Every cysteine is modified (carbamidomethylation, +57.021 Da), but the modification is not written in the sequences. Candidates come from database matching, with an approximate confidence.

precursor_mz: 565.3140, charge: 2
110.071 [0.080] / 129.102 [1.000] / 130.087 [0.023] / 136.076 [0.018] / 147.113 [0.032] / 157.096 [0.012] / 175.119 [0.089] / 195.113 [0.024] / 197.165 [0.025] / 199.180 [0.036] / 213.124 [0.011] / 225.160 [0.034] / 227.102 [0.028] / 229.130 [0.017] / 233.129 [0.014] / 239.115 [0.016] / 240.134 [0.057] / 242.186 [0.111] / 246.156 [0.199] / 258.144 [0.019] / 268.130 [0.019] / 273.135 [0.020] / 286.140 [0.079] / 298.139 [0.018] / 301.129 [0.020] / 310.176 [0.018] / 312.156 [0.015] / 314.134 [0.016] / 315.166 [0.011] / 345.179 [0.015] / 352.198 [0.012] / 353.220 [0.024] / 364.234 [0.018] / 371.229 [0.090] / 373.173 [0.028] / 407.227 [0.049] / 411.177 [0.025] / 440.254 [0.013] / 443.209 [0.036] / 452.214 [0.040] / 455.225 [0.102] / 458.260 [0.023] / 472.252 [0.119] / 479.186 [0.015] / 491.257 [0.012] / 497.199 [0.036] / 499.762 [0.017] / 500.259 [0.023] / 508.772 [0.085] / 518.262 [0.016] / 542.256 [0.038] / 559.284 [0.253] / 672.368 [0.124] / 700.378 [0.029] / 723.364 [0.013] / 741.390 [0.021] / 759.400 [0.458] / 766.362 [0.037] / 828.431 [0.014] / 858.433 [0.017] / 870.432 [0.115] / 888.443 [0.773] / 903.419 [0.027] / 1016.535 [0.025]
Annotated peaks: 175.119 (y1 +R); 246.156 (y2 +A); 472.252 (y4 +PE); 559.284 (y5 +S); 672.368 (y6 +I); 759.400 (y7 +S); 888.443 (y8 +E); 1016.535 (y9 +K); 508.772 (y9^2); 242.186 (b2 +LK); 371.229 (b3 +E); 458.260 (b4 +S); 229.130 (y2-NH3); 455.225 (y4-NH3); 542.256 (y5-NH3); 741.390 (y7-H2O); 870.432 (y8-H2O); 499.762 (y9-H2O^2); 500.259 (y9-NH3^2); 225.160 (b2-NH3); 353.220 (b3-H2O); 440.254 (b4-H2O); 227.102 (int(PE)); 240.134 (int(KE-H2O)); 258.144 (int(KE)); 298.139 (int(PEA)); 314.134 (int(SPE)); 345.179 (int(KES))
Candidate: LKESISPEAR [99%]
Modifications: none
Precursor error: -0.4 ppm
Intensity explained: 61%
Measured neutral mass: 1128.613 Da
Order not shown by the fragments: P7-E8

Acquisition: Sample details: run type: standard. Precursor fragmentation: HCD. The sample consists of synthetic peptides.